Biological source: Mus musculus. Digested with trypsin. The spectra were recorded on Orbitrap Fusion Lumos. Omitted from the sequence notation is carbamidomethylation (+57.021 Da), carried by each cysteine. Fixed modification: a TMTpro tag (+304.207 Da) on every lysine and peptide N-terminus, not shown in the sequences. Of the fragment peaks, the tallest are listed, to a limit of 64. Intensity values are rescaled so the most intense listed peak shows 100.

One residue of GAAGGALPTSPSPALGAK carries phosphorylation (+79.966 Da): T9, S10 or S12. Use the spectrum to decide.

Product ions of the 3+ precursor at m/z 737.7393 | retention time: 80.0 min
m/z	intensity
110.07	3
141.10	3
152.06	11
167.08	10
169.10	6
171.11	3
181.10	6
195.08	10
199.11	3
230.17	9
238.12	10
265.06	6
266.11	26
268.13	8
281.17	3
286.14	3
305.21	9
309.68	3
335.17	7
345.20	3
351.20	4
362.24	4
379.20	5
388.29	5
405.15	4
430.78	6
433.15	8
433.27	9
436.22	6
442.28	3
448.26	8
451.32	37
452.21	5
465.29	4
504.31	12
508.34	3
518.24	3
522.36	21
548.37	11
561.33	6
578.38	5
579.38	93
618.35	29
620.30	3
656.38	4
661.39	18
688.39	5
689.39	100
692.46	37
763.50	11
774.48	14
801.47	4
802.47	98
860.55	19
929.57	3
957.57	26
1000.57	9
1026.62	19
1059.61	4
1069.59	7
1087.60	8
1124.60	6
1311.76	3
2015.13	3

It is on S12, making the peptide GAAGGALPTSPS(+79.97)PALGAK. b10 at 1087.60 and y8 at 1124.60: consistent with S12, not with S10. b9 at 1000.57, b10 at 1087.60 and y8 at 1124.60: consistent with S12, not with T9.

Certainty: 0.99
Fragment assignments: 689.39 = b6, 802.47 = b7, 579.38 = y3, 692.46 = y4, 451.32 = y1, 618.35 = b5, 522.36 = y2, 1026.62 = y8-98, 860.55 = y6, 661.39 = a6, 774.48 = a7, 504.31 = b3, 763.50 = y5, 433.27 = b2, 1000.57 = b9, 305.21 = tag ion, 1087.60 = b10, 268.13 = internal PTS-18, 433.15 = internal PS(+79.97)PA, 1069.59 = b10-18, 1124.60 = y8, 181.10 = internal PT-18, 265.06 = internal PS(+79.97), 169.10 = internal PA, 430.78 = y6(2+), 561.33 = b4, 1059.61 = a10, 362.24 = b1, 465.29 = y7-98(2+), 656.38 = y11-98(2+), 199.11 = internal PT, 171.11 = internal LG, 141.10 = internal PA-28, 929.57 = y7-98, 1311.76 = y11-98, 286.14 = internal PTS